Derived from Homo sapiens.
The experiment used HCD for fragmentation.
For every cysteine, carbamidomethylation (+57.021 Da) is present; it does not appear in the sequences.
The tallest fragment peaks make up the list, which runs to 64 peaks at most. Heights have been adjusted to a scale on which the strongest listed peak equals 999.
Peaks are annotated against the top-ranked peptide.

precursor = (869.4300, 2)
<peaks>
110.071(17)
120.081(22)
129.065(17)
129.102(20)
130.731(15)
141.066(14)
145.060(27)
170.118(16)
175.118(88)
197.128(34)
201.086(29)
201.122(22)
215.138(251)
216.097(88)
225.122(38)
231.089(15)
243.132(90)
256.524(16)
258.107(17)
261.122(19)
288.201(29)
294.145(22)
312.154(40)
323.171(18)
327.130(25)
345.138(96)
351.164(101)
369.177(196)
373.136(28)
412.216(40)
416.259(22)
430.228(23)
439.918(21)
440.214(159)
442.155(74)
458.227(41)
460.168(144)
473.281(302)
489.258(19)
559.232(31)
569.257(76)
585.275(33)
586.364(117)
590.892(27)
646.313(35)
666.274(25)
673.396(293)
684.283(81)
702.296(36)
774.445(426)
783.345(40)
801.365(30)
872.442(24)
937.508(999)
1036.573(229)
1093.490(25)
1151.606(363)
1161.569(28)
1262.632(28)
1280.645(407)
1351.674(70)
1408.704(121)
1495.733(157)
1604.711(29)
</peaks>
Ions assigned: [(937.508, "y8"), (774.445, "y7"), (1280.645, "y11"), (1151.606, "y10"), (473.281, "y4"), (673.396, "y6"), (215.138, "a2"), (1036.573, "y9"), (369.177, "b4-H2O"), (440.214, "b5-H2O"), (1495.733, "y14"), (1408.704, "y13"), (586.364, "y5"), (345.138, "int SGAE"), (243.132, "b2"), (216.097, "int SGA"), (175.118, "y1"), (684.283, "b7-H2O"), (569.257, "b6-H2O"), (1351.674, "y12"), (458.227, "b5"), (312.154, "b3-H2O"), (783.345, "b8-H2O"), (225.122, "b2-H2O"), (702.296, "b7"), (801.365, "b8"), (288.201, "y2"), (201.086, "int AE"), (1262.632, "y11-H2O"), (373.136, "int GAED"), (145.060, "int SG"), (430.228, "a5"), (201.122, "int LS"), (416.259, "y3"), (258.107, "int GAE"), (129.065, "int GA")]
Peptide candidates:
- ELSGAEDVYTSLGQLR: 0.90
Formula: C74H120N20O28
Calculated mass: 1736.8581 Da
Precursor error: -7.3 ppm
Matched intensity: 85%
Source protein: Carboxy-terminal domain RNA polymerase II polypeptide A small phosphatase 2 (CTDSP2, O14595)
Species: Homo sapiens
Precursor neutral mass: 1736.845 Da